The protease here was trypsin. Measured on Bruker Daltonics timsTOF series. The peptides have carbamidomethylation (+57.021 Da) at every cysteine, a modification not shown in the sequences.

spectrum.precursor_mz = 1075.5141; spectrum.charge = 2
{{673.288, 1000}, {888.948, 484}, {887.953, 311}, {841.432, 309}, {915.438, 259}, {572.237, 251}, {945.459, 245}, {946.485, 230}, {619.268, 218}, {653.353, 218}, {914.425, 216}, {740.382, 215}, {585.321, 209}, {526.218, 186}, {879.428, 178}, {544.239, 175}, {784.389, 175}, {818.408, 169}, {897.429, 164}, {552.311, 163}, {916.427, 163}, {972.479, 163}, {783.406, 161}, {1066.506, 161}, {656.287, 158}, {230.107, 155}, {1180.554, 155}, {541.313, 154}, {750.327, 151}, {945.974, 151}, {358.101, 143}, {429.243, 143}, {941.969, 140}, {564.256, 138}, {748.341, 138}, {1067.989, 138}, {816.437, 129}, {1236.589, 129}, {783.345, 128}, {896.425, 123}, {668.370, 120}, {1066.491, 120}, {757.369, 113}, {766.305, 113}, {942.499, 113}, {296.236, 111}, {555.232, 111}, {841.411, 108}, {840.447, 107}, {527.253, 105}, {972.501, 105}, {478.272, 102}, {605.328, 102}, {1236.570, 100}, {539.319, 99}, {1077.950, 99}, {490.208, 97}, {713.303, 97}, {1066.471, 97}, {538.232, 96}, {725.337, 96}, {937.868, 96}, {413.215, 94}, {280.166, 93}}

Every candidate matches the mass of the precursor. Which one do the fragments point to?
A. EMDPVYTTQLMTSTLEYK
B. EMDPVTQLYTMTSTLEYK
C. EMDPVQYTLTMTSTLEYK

B, peptide EMDPVTQLYTMTSTLEYK. b and y ions that find a matching peak: 8 for A, 11 for B and 8 for C.

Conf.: 99%
Peak assignments: y4+ (552.311) | y5+ (653.353) | y6+ (740.382) | y7+ (841.432) | y8+ (972.479) | y10+ (1236.589) | y15++ (887.953) | y16++ (945.459) | b5+ (572.237) | b6+ (673.288) | b8+ (914.425) | y15-NH3++ (879.428) | b3-H2O+ (358.101) | b7-H2O+ (783.345) | b8-H2O+ (896.425) | precursor-H2O++ (1066.506) | internal PVTQL (539.319)